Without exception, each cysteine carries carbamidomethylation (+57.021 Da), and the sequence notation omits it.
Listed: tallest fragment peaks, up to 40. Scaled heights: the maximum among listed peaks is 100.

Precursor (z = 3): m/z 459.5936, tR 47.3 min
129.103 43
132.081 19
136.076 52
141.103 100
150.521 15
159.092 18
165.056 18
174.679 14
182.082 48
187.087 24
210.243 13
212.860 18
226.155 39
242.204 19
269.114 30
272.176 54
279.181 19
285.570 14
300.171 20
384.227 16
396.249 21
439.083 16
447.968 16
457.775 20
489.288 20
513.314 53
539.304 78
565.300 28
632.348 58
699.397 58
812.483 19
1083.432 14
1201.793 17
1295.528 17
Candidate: LWLKRDPKASY (0.99)
Mods: none; Chemical formula: C65H101N17O16; Monoisotopic mass: 1375.7612 Da; Mass error: -1.6 ppm; Bonds covered: 5 of 10; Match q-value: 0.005; Order not shown by the fragments: L3-D6, P7-A9
Fragment matches: 182.08 y_1, 269.11 y_2, 565.30 y_5, 539.30 y_9(2+), 632.35 y_10(2+), 300.17 b_2, 812.48 b_6, 272.18 a_2, 384.23 internal PKAS, 513.31 internal LKRD, 136.08 Imm-Y, 159.09 Imm-W

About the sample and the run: Protein cleavage by Asp-N. Fragmentation was carried out by HCD, with Orbitrap Exploris 480 as the instrument.